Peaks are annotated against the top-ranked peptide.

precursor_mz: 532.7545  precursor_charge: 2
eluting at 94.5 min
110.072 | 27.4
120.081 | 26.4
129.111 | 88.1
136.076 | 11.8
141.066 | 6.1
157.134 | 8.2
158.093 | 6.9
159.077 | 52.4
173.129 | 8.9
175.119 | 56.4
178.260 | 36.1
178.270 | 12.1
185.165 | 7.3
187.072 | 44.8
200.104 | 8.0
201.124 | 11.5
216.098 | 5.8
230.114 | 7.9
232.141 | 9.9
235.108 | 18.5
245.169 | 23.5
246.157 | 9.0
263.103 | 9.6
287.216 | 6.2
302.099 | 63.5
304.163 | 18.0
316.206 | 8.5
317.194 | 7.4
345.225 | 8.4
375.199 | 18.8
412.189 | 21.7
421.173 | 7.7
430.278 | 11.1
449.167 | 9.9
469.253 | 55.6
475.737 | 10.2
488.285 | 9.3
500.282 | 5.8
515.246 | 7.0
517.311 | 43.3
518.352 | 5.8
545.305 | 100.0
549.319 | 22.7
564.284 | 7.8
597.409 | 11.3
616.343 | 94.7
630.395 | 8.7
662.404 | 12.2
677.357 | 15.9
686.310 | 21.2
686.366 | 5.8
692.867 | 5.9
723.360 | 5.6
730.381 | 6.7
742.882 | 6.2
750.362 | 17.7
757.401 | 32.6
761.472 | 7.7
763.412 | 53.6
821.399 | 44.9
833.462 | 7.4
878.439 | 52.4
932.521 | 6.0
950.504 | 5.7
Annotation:
175.119  y1
304.163  y2
375.199  y3
488.285  y4
545.305  y5
616.343  y6
763.412  y7
878.439  y8
187.072  b2
302.099  b3
449.167  b4
158.093  y1-NH3
159.077  a2
421.173  a4
235.108  int. DF-CO
263.103  int. DF
120.081  immonium F
Peptide matches:
#1 DADFAGLAER (confidence 0.99)
Calculated monoisotopic mass: 1063.4934 Da | Mass error: +0.9 ppm | Backbone bonds with an ion: 8 of 9 | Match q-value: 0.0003 | From protein: Hypothetical conserved membrane protein (RHE_CH00718, Q2KCA2) | Residues: 459-468 | Organism: Rhizobium etli | Observed mass: 1063.494 Da | Residues whose order the peaks leave open: D1-A2

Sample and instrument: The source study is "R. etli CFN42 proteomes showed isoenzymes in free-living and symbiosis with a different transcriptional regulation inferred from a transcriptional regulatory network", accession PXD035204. Sample source (organism): Rhizobium etli CFN 42. Sample conditions: strain: CFN42; material: free-living cells; setting: free-living culture; time: 6 h growth; medium: minimal medium with ammonium chloride and succinate. Protein cleavage by trypsin. How were the spectra acquired? On LTQ, using HCD.